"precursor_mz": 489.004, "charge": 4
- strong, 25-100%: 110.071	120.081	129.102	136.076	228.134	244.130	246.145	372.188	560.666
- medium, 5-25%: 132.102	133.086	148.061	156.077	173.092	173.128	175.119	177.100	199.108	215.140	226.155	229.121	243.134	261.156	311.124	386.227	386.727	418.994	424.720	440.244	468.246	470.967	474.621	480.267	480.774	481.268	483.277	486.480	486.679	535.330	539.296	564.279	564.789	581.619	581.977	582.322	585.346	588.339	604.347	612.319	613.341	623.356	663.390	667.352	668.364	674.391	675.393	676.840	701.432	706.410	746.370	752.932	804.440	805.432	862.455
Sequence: KKTFSYAGFEMQPKKY
Chance of being right: 0.90
PTMs: none
Matched intensity: 25%
From protein: T-complex protein 1 subunit eta (CCT7, Q99832)
Species: Homo sapiens
Measured neutral mass: 1951.987 Da
Marked peaks:
535.330  y4
663.390  y5 +Q
564.279  y9++
129.102  b2++ +KK
120.081  imm(F)
136.076  imm(Y)

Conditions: The study's record names Escherichia coli and Homo sapiens. Sample details: strain: A549; material: cells. No enzymatic digestion preceded the measurement of these peptides. Data were collected with HCD fragmentation on Orbitrap Exploris 480.